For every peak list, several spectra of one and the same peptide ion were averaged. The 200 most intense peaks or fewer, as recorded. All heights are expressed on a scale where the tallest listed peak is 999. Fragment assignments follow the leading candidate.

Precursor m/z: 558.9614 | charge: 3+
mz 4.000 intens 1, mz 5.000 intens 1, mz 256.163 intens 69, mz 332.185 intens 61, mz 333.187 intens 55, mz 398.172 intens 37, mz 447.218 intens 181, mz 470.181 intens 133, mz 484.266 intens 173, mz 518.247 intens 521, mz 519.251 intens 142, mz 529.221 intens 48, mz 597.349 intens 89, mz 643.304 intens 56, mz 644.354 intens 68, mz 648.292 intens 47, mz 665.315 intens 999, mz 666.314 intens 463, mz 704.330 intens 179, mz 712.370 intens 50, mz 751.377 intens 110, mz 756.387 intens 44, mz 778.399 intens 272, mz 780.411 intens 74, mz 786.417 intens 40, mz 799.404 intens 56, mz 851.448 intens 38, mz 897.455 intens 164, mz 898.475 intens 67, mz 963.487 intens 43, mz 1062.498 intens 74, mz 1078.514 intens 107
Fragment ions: 332.19 -> y3 +QGK, 447.22 -> y4 +D, 518.25 -> y5 +A, 665.32 -> y6 +F, 778.40 -> y7 +I, 963.49 -> y9 +GQ, 1078.51 -> y10 +N[+0.9840], 256.16 -> b3 +AAL, 484.27 -> b5 +LD, 597.35 -> b6 +I, 712.37 -> b7 +N[+0.9840], 897.46 -> b9 +GQ, 648.29 -> y6-NH3, 751.38 -> b8-H2O, 519.25 -> y5 M+1, 666.31 -> y6 M+1
Candidates:
* AALLDIN[+0.9840]GQIFADQGK (high)
Modifications: deamidation on N7; Calculated mass: 1673.8625 Da; Intensity explained: 78%; Source protein: Malate dehydrogenase [NADP], chloroplastic (P15719); Residues: 184-199

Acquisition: Material from Zea mays was analysed. Precursors were fragmented using CID.